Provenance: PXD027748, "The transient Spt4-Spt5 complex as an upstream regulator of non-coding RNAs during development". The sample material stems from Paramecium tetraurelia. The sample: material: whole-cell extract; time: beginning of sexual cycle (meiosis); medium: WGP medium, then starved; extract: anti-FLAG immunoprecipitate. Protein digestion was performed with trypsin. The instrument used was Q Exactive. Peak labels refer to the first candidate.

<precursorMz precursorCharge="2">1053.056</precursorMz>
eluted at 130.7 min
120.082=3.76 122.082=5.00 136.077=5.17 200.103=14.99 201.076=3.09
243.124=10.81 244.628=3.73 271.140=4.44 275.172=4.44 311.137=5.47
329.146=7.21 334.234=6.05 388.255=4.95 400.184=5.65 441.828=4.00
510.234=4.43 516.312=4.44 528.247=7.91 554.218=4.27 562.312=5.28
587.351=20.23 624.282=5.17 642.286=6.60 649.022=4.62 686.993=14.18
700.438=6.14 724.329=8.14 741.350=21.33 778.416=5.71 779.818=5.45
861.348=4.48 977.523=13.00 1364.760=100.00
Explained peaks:
- Y immonium, 136.077
- b_3, 200.103
- b_4, 271.140
- y_3, 275.172
- internal-AEQ-H2O, 311.137
- internal-AEQ, 329.146
- y_4, 388.255
- b_5, 400.184
- b_6-H2O, 510.234
- y_5, 516.312
- b_6, 528.247
- y_6, 587.351
- b_7-H2O, 624.282
- b_7, 642.286
- y_7, 700.438
- b_8-NH3, 724.329
- b_8, 741.350
- internal-PLYQYL, 778.416
- y_12, 1364.760
Candidates:
1. AGAAEQNVPLYQYLAQLAGK (0.99)
Mods: none
Molecular formula: C95H149N25O29
Calculated mass: 2104.0953 Da
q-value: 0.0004